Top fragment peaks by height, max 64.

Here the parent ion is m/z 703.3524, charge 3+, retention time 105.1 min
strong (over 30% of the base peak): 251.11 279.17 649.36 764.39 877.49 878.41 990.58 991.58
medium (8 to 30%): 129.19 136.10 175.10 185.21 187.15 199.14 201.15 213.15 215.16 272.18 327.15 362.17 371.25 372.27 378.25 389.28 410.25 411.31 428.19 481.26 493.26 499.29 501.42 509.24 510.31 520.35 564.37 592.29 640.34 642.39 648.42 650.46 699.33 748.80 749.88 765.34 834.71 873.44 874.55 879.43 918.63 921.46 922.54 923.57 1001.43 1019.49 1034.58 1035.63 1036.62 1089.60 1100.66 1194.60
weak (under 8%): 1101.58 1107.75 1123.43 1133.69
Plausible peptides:
1) MFVDVPDNTVILDEMTLR	very strong
Modified residues: none; Matched intensity: 54%; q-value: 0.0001; From protein: Serine-rich coiled-coil domain-containing protein 2 (Ccser2, Q3UHI0); Protein positions: 648-665; Protein's organism: Mus musculus; Observed mass: 2107.035 Da; Order not fixed by the main ion series: M1-F2, P6-T9, T16-L17
Explained peaks:
* 990.58 = y8
* 764.39 = y6
* 877.49 = y7
* 991.58 = y8 isotope
* 251.11 = a2
* 279.17 = b2
* 649.36 = y5
* 878.41 = y7 isotope
* 765.34 = y6 isotope
* 175.10 = y1
* 1019.49 = b9
* 592.29 = b5
* 520.35 = y4
* 1001.43 = b9-H2O
* 371.25 = y3-H2O
* 1089.60 = y9
* 493.26 = b4
* 650.46 = y5 isotope
* 510.31 = b9++
* 501.42 = b9-H2O++
* 389.28 = y3
* 378.25 = b3

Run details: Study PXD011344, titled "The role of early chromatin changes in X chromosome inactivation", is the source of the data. Species: Mus musculus. Proteins were cut into peptides with trypsin. Fragmentation was carried out by HCD, with Orbitrap Fusion as the instrument. Fragment m/z values are accurate only to about 0.5.